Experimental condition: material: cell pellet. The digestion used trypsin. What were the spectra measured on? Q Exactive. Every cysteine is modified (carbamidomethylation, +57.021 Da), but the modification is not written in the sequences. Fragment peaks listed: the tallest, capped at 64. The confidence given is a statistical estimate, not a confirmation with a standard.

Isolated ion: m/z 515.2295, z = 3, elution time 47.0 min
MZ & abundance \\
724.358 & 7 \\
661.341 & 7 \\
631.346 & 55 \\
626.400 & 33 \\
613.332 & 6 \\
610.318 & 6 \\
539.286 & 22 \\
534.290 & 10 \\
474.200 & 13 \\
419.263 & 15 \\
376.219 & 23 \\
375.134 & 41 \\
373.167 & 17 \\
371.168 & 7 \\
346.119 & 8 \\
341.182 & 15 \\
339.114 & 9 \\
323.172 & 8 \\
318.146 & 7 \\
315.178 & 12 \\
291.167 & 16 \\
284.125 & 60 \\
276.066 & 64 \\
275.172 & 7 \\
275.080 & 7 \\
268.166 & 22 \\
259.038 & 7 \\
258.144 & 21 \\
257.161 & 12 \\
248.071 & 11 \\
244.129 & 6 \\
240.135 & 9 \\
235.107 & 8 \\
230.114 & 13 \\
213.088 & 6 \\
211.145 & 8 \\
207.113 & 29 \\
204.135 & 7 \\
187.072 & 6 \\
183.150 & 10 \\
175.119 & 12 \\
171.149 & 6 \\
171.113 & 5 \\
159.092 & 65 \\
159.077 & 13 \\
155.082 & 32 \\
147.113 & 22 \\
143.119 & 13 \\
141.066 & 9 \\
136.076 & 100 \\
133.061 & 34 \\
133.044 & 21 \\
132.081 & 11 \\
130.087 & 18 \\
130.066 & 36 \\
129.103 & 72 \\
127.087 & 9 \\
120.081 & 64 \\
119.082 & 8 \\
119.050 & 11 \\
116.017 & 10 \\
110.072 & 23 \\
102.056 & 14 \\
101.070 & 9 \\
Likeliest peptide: DCVVWCNAYTQK, almost certain, 99%
Molecular formula: C66H98N18O21S2
Precursor mass error: +4.6 ppm
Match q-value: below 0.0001
Observed mass: 1542.667 Da
Order not shown by the fragments: D1-C2, W5-C6
Assigned peaks: 147.113 [y1], 275.172 [y2], 376.219 [y3], 539.286 [y4], 610.318 [y5], 724.358 [y6], 276.066 [b2], 375.134 [b3], 474.200 [b4], 129.103 [y1-H2O], 130.087 [y1-NH3], 257.161 [y2-H2O], 258.144 [y2-NH3], 248.071 [a2], 346.119 [internal-CNA], 101.070 [Q immonium], 133.044 [C(cam) immonium], 136.076 [Y immonium], 159.092 [W immonium]